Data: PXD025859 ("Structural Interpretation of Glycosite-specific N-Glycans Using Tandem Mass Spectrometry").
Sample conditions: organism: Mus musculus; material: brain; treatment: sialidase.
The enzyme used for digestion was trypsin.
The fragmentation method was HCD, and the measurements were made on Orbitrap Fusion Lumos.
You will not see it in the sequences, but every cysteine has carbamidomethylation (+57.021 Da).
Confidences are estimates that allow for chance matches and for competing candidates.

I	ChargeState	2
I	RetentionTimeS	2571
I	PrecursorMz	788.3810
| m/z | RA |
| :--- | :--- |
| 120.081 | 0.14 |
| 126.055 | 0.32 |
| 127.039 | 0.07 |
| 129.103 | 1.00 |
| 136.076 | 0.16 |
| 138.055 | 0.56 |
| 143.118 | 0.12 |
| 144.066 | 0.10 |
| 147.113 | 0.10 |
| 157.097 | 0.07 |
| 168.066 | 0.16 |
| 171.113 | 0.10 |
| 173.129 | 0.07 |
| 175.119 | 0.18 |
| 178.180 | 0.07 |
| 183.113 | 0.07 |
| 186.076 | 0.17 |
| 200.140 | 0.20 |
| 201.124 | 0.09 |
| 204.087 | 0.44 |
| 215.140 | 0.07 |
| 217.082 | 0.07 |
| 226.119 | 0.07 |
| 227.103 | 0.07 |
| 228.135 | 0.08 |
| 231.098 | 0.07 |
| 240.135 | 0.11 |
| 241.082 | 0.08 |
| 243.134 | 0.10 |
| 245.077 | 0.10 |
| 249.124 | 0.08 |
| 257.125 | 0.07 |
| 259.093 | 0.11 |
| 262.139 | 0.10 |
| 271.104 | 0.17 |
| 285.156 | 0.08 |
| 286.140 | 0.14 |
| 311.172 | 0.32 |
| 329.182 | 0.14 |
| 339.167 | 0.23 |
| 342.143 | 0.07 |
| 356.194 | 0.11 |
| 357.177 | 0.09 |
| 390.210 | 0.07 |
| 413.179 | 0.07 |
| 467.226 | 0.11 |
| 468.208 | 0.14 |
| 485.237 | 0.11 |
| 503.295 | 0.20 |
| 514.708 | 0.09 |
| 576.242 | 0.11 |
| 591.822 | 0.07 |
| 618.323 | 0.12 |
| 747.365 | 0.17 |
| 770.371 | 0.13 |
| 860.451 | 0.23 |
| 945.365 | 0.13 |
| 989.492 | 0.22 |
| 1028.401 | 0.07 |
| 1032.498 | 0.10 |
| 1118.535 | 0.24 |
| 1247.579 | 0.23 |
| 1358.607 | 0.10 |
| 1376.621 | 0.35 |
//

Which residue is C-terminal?
Arginine, R.

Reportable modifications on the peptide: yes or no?
Yes - deamidation on Q5 and deamidation on Q8.

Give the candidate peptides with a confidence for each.
AKEEQ[Deamidated]ELQ[Deamidated]DIQSR
Reliability: confident
Other possibilities: n/a

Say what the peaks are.
175.119 [y1], 390.210 [y3], 503.295 [y4], 618.323 [y5], 747.365 [y6], 860.451 [y7], 989.492 [y8], 1118.535 [y9], 1247.579 [y10], 1376.621 [y11], 200.140 [b2], 329.182 [b3], 1358.607 [y11-18], 183.113 [b2-17], 311.172 [b3-18], 357.177 [int DIQ]